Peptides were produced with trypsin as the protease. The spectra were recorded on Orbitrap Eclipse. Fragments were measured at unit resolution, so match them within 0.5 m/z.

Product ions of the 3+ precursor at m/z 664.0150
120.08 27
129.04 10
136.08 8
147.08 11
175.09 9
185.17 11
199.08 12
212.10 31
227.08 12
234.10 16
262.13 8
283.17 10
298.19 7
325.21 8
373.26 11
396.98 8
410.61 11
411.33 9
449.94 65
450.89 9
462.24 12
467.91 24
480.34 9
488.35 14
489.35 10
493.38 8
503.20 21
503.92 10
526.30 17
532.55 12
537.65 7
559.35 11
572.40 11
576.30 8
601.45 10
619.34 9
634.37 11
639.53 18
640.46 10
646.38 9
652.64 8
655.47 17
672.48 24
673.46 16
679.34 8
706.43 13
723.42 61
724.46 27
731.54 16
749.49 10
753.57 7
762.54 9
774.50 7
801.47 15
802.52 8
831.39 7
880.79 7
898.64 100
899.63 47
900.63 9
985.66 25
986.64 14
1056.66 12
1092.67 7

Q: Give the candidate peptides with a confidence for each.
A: NFKDAFPNASPEALDLLK
Reliability: near certain, 99%
Other contenders: -

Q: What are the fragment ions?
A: 898.64 y8 | 449.94 y8^2 | 723.42 b6 | 899.63 y8 13C | 120.08 imm F | 724.46 b6 13C | 985.66 y9 | 467.91 b8^2 | 672.48 y6 | 503.20 b9^2 | 655.47 y6-NH3 | 234.10 a2 | 488.35 y4 | 986.64 y9 13C | 706.43 b6-NH3 | 1056.66 y10 | 373.26 y3 or b3-NH3 | 634.37 y12^2 | 147.08 y1 | 559.35 b5-NH3 | 601.45 y5 | 493.38 y9^2 | 262.13 b2 | 576.30 b5 | 1092.67 b10

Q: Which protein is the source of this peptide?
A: Mitogen-activated protein kinase (TGME49_233010, S8GK09), residues 267 to 284.